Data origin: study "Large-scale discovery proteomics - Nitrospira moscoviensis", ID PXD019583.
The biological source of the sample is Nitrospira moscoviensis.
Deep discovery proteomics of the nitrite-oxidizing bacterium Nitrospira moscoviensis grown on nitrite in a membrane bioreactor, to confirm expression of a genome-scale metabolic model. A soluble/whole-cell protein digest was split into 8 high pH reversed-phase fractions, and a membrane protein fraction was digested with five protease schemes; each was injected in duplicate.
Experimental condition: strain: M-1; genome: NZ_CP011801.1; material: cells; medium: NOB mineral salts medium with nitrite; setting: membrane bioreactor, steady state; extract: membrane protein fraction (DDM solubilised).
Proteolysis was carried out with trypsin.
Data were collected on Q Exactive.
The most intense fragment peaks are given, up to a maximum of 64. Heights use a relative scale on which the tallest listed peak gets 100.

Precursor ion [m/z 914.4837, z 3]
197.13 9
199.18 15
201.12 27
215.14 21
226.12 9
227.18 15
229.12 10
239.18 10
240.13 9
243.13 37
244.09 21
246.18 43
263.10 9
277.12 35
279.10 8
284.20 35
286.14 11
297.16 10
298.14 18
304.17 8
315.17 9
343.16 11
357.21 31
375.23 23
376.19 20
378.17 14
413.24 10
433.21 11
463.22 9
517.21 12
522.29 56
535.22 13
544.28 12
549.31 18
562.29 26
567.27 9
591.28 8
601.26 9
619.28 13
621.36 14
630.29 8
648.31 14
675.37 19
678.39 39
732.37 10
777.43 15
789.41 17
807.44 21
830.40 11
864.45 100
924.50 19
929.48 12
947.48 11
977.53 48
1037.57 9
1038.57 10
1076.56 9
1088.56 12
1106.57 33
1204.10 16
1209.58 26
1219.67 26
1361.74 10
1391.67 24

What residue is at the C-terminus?
Lysine (K)

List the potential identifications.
{"IAVYDLGGGTFDISILEIGEGVFEVK": 0.99}

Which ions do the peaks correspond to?
199.18: int(IL-CO)
201.12: int(IS)
215.14: int(LE-CO)
227.18: int(IL)
229.12: int(DL)
243.13: int(LE)
244.09: int(GEG)
246.18: y2
263.10: int(FD)
277.12: int(FE)
279.10: int(YD)
284.20: b3
286.14: int(DLG)
304.17: int(GVF)
343.16: int(DLGG)
357.21: y3-H2O
375.23: y3
376.19: int(FDI)
378.17: int(VYD)
413.24: int(LEIG)
433.21: int(EGVF)
463.22: int(FDIS)
522.29: y4
544.28: b5-H2O
562.29: b5
621.36: y5
675.37: b6
678.39: y6
789.41: b8
807.44: y7
864.45: y8
929.48: b10-H2O
947.48: b10
977.53: y9
1076.56: b11-H2O
1088.56: y10-H2O
1106.57: y10
1209.58: b12
1219.67: y11
1391.67: b14-H2O

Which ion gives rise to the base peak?
Peak m/z 864.45 -> y8: the last 8 residues (GEGVFEVK), charge 1+.